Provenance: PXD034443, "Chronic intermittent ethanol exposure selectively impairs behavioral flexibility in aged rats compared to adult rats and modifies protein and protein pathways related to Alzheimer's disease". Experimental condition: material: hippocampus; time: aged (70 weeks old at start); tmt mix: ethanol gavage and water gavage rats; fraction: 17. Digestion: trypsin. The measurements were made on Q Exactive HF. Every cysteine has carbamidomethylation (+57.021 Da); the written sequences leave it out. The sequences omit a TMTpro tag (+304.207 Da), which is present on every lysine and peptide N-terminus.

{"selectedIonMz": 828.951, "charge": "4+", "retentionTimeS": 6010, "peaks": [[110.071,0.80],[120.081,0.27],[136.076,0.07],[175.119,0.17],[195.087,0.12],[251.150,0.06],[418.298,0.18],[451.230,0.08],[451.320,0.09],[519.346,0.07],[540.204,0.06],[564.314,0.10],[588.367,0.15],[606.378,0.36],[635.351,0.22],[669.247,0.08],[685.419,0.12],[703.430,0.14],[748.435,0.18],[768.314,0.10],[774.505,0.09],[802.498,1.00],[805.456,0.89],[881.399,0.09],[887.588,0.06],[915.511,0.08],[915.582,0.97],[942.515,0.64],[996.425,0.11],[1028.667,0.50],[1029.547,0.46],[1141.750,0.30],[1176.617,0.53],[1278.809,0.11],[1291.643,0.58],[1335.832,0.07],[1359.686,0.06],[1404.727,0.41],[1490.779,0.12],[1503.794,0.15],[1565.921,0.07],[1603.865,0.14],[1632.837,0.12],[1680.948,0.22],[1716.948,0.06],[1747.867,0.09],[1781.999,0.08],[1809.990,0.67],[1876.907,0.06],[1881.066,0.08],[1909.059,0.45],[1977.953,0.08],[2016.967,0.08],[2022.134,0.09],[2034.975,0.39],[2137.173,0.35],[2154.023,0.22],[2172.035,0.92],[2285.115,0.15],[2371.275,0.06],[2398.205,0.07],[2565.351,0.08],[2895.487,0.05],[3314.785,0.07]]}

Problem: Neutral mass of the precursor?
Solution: Mass (neutral) 3311.775 Da, computed as (m/z − 1.00728) × 4.

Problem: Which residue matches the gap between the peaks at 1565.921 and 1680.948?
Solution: A residue mass of 115.027, that of aspartate (D), matches the observed gap of 115.027.

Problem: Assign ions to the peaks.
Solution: 175.12 y1, 451.23 y3, 564.31 y4, 635.35 y5, 748.44 y6, 805.46 y7, 942.52 y8, 1029.55 y9, 1176.62 y10, 1291.64 y11, 1404.73 y12, 1503.79 y13, 1632.84 y14, 1747.87 y15, 1876.91 y16, 1977.95 y17, 2034.98 y18, 2172.04 y19, 2285.12 y20, 2398.21 y21, 2895.49 y26, 418.30 b1, 519.35 b2, 606.38 b3, 703.43 b4, 802.50 b5, 915.58 b6, 1028.67 b7, 1141.75 b8, 1278.81 b9, 1335.83 b10, 1565.92 b12, 1680.95 b13, 1809.99 b14, 1909.06 b15, 2022.13 b16, 2137.17 b17, 2371.28 b19, 2565.35 b21, 2016.97 y18-18, 2154.02 y19-18, 588.37 b3-18, 685.42 b4-18, 774.51 a5, 887.59 a6, 1782.00 a14, 1881.07 a15, 195.09 int HG, 251.15 int IH, 110.07 imm H, 120.08 imm F

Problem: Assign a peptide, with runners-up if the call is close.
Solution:
- ITSPVLIIHGTEDEVIDFSHGLALFER	99%

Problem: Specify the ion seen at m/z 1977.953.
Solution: The annotation at m/z 1977.953 is y17, which stands for the last 17 residues (TEDEVIDFSHGLALFER), charge 1+.

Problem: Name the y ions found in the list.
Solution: y1, y3, y4, y5, y6, y7, y8, y9, y10, y11, y12, y13, y14, y15, y16, y17, y18, y19, y20, y21 and y26.

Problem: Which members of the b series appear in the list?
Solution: b1, b2, b3, b4, b5, b6, b7, b8, b9, b10, b12, b13, b14, b15, b16, b17, b19 and b21.

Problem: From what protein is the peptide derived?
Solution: Alpha/beta hydrolase domain-containing protein 17B (Abhd17b, Q6AY17), residues 223 to 249 (shared; other genes: 1).